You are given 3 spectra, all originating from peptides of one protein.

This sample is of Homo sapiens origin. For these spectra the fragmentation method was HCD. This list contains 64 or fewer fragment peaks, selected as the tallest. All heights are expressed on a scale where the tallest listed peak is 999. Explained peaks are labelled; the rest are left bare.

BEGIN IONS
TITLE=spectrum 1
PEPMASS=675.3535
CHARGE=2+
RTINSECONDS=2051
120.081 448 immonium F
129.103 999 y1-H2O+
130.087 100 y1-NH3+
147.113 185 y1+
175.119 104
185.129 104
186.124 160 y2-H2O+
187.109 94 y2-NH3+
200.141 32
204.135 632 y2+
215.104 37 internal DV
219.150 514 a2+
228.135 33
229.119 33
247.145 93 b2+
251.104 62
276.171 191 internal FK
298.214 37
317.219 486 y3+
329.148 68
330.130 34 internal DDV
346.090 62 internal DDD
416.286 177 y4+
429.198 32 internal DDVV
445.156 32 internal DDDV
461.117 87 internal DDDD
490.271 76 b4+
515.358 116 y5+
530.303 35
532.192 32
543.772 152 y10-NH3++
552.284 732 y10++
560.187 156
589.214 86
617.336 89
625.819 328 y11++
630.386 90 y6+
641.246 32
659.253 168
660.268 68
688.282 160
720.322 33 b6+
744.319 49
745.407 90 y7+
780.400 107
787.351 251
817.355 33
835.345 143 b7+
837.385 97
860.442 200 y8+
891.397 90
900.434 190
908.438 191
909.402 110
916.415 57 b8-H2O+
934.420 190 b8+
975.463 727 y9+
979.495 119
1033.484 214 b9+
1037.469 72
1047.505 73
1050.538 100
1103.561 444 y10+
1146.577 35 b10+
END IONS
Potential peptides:
- VFKDDDDVVIGK, 99%

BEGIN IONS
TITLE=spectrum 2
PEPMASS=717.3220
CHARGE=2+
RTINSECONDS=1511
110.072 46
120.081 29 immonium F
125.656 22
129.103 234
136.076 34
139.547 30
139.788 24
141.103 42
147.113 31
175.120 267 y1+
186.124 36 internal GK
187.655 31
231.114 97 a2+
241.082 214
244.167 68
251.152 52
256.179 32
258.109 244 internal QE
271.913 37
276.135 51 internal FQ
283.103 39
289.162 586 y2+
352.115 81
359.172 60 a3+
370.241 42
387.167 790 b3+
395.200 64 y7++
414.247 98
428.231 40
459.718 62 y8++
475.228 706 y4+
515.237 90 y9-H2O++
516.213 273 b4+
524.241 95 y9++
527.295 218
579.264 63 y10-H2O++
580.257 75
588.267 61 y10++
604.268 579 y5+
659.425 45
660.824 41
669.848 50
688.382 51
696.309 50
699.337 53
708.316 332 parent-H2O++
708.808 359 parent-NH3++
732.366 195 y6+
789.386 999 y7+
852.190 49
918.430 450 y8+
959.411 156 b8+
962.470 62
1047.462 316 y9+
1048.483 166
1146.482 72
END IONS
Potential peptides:
- [Gln->pyro-Glu]-QFQEEGKEGENR, 99%

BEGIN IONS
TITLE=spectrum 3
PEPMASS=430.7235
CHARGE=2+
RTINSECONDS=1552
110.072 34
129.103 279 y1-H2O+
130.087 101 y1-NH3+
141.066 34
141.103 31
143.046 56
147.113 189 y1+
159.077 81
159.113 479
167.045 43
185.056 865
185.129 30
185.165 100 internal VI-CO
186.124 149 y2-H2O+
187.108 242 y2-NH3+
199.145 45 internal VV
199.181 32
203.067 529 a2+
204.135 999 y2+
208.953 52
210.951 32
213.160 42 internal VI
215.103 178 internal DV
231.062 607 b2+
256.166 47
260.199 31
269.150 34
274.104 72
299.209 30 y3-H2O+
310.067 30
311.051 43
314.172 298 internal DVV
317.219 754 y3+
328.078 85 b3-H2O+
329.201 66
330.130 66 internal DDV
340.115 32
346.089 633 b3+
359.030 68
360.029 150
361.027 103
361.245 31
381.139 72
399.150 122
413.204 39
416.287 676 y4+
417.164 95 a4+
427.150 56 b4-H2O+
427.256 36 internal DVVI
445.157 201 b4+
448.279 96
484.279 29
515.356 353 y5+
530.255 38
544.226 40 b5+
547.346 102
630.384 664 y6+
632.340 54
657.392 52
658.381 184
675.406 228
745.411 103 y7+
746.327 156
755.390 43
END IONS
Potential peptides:
- DDDVVIGK, 99%
Likely also present: SVQVSTLK, 2+, precursor 431.26. Ions: 260.20 y2+ | 361.25 y3+ | 448.28 y4+ | 547.35 y5+ | 675.41 y6+

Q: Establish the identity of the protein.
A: Actin-related protein 2/3 complex subunit 2 (ARPC2, O15144).

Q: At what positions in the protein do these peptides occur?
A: QFQEEGKEGENR (130-141), VFKDDDDVVIGK (168-179), DDDVVIGK (172-179).

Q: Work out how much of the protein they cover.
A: 8% coverage, from 24 of 300 residues.